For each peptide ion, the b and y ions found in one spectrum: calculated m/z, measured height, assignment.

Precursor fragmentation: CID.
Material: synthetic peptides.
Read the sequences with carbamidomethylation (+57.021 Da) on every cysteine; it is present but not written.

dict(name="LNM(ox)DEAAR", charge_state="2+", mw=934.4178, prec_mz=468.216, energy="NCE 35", mz=[175.119,228.134,246.156,281.135,317.193,354.653,375.170,411.674,446.236,490.197,561.263,619.239,690.276,708.298,761.313,822.341], intensity=[139,316,139,13,304,380,177,671,430,114,443,63,51,1000,114,203], label=["y1","b2","y2","y5²⁺","y3","y6²⁺","b3","y7²⁺","y4","b4","y5","b5","b6","y6","b7","y7"])

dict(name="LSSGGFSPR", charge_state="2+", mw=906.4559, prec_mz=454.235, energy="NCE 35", mz=[201.123,272.172,345.177,354.177,359.204,397.693,402.198,506.272,549.267,563.294,620.315,636.299,707.347,794.379], intensity=[150,40,1000,90,120,30,60,100,40,90,100,20,420,60], label=["b2","y2","b4","y7²⁺","y3","y8²⁺","b5","y4","b6","y5","y6","b7","y7","y8"])

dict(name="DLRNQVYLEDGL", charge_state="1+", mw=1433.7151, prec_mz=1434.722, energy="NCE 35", mz=[709.340,1002.537,1131.579,1206.611,1246.606,1303.628,1319.695], intensity=[10,20,370,50,1000,20,690], label=["y6","b8","b9","y10","b10","b11","y11"])

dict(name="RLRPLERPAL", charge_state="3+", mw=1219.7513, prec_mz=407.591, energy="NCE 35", mz=[213.650,228.650,270.192,300.192,318.719,349.713,383.240,398.240,426.294,456.293,461.291,476.290,509.817,523.346,532.832,545.336,585.336,795.472], intensity=[20,60,90,20,20,10,270,220,10,410,20,230,1000,170,190,10,30,10], label=["b3²⁺","y4²⁺","b2","y3","b5²⁺","y6²⁺","b6²⁺","y7²⁺","b3","y4","b7²⁺","y8²⁺","b8²⁺","b4","y9²⁺","b9²⁺","y5","y7"])

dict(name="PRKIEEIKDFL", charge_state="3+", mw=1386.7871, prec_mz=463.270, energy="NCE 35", mz=[132.102,248.174,254.161,261.650,279.170,312.695,377.216,382.256,382.713,433.758,447.234,495.340,497.806,503.776,522.292,555.319,567.824,624.383,628.854,635.376,645.874,753.425,764.419,866.509,893.461], intensity=[26,132,132,53,184,237,211,184,53,316,26,132,395,79,237,895,53,132,1000,263,26,79,184,132,53], label=["y1","b4²⁺","b2","y4²⁺","y2","b5²⁺","b6²⁺","b3","y6²⁺","b7²⁺","y7²⁺","b4","b8²⁺","y8²⁺","y4","b9²⁺","y9²⁺","b5","b10²⁺","y5","y10²⁺","b6","y6","b7","y7"])

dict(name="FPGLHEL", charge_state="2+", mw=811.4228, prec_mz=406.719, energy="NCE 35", mz=[132.102,245.128,261.145,276.650,284.658,302.150,333.184,341.171,398.203,511.287,552.293,568.309,665.362,681.336], intensity=[200,130,20,20,30,360,970,560,1000,530,110,480,270,760], label=["y1","b2","y2","b5²⁺","y5²⁺","b3","y6²⁺","b6²⁺","y3","y4","b5","y5","y6","b6"])

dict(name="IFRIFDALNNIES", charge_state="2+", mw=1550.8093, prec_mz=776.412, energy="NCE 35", mz=[235.092,348.177,417.261,462.219,530.345,545.806,576.262,602.827,659.369,677.413,689.346,719.870,723.891,760.384,792.440,863.477,875.411,976.561,1022.479,1090.604,1135.563,1204.647,1291.664,1317.731], intensity=[20,20,60,20,50,10,100,190,440,170,70,120,1000,60,110,100,50,290,30,120,40,100,10,290], label=["y2","y3","b3","y4","b4","b9²⁺","y5","b10²⁺","b11²⁺","b5","y6","y12²⁺","b12²⁺","y7","b6","b7","y8","b8","y9","b9","y10","b10","y11","b11"])

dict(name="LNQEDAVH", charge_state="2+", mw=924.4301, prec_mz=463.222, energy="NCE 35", mz=[156.077,228.134,255.145,326.182,349.659,356.193,406.680,441.209,485.235,570.252,600.262,698.310,770.368,812.353], intensity=[180,460,100,170,170,160,360,360,30,380,120,1000,90,140], label=["y1","b2","y2","y3","y6²⁺","b3","y7²⁺","y4","b4","y5","b5","y6","b7","y7"])

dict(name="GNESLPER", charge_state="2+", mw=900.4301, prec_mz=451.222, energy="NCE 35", mz=[172.072,175.119,301.114,304.162,365.690,388.146,401.214,501.230,514.298,601.330,727.326,730.373], intensity=[120,20,170,20,50,90,1000,400,290,470,20,200], label=["b2","y1","b3","y2","y6²⁺","b4","y3","b5","y4","y5","b7","y6"])

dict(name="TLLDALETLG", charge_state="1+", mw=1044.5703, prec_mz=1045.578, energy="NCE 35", mz=[514.287,627.371,756.414,831.446,857.461,970.546], intensity=[14,41,151,14,343,1000], label=["b5","b6","b7","y8","b8","b9"])

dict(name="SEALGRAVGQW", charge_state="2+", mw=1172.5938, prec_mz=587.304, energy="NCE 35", mz=[205.097,217.082,288.119,333.156,343.185,390.177,401.203,443.748,458.225,479.267,485.259,489.246,560.283,614.326,685.363,716.384,773.405,784.431,841.453,886.489,957.526,969.511], intensity=[120,90,180,50,10,380,80,10,40,210,250,90,60,90,140,50,340,1000,110,90,90,430], label=["y1","b2","b3","y2","b7²⁺","y3","b4","y8²⁺","b5","y9²⁺","b10²⁺","y4","y5","b6","b7","y6","y7","b8","b9","y8","y9","b10"])

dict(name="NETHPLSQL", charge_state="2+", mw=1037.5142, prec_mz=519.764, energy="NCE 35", mz=[244.093,260.160,345.140,346.672,347.193,390.188,454.217,460.277,462.743,482.199,557.329,579.252,692.336,694.388,779.368,795.436,907.427,924.479], intensity=[140,60,20,10,110,70,1000,10,50,210,190,10,230,60,170,350,220,10], label=["b2","y2","b3","b6²⁺","y3","b7²⁺","b8²⁺","y4","y8²⁺","b4","y5","b5","b6","y6","b7","y7","b8","y8"])

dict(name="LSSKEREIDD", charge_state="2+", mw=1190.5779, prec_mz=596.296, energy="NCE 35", mz=[201.123,249.072,288.155,362.156,415.722,452.722,472.264,496.238,529.777,539.754,545.293,647.299,701.394,776.342,830.437,904.437,943.521,991.469,1078.501], intensity=[30,90,10,30,140,80,290,540,1000,400,280,150,40,250,130,70,130,120,20], label=["b2","y2","b3","y3","b7²⁺","y7²⁺","b8²⁺","y8²⁺","b9²⁺","y9²⁺","b5","y5","b6","y6","b7","y7","b8","y8","y9"])

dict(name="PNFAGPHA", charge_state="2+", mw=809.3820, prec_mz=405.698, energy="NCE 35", mz=[212.103,227.114,300.150,324.167,359.171,361.174,381.188,430.208,452.225,487.230,584.283,599.294,713.337,721.342], intensity=[663,93,23,93,372,977,512,174,558,35,35,1000,267,23], label=["b2","y2","y6²⁺","y3","b3","b7²⁺","y4","b4","y5","b5","b6","y6","y7","b7"])